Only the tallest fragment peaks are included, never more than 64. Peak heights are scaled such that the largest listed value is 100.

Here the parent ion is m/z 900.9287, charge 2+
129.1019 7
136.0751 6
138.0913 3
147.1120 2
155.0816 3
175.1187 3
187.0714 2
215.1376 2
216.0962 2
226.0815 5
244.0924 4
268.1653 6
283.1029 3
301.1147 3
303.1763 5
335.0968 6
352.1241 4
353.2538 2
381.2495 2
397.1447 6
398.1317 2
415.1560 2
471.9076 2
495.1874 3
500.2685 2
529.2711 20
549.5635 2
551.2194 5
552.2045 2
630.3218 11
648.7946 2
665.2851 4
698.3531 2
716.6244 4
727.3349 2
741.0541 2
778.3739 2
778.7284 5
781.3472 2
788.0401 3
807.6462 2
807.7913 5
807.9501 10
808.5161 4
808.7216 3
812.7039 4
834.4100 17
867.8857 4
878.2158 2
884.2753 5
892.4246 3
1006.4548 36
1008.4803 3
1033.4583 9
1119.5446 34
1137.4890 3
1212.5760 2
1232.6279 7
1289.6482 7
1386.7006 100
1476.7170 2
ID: ENGNPGLID[+57.0215]GFTPEQR (leaning, 75%)
Peak assignments:
m/z 155.0816: PG internal
m/z 175.1187: y1+
m/z 216.0962: a2+
m/z 226.0815: b2-H2O+
m/z 244.0924: b2+
m/z 268.1653: PGL internal
m/z 283.1029: b3-H2O+
m/z 301.1147: b3+
m/z 303.1763: y2+
m/z 381.2495: PGLI internal
m/z 397.1447: b4-H2O+
m/z 398.1317: b4-NH3+
m/z 415.1560: b4+
m/z 495.1874: b5-NH3+
m/z 529.2711: y4+
m/z 551.2194: b6-H2O+
m/z 552.2045: b6-NH3+
m/z 630.3218: y5+
m/z 665.2851: b7-NH3+
m/z 778.3739: b8-NH3+
m/z 834.4100: y7+
m/z 892.4246: precursor-NH3++
m/z 1006.4548: y8+
m/z 1119.5446: y9+
m/z 1232.6279: y10+
m/z 1289.6482: y11+
m/z 1386.7006: y12+

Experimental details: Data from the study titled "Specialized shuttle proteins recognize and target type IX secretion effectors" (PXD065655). The sample is from Flavobacterium johnsoniae. Recorded for this sample: strain: CJ1827 (streptomycin-resistant derivative of ATCC 17061); material: cell lysate; medium: Casitone Yeast Extract (CYE); extract: anti-GFP co-immunoprecipitation after DSSO cross-linking. The sample was digested using trypsin. The spectra were recorded on Q Exactive Plus. Fragments with a clear isotope pattern were recalculated as singly charged ions.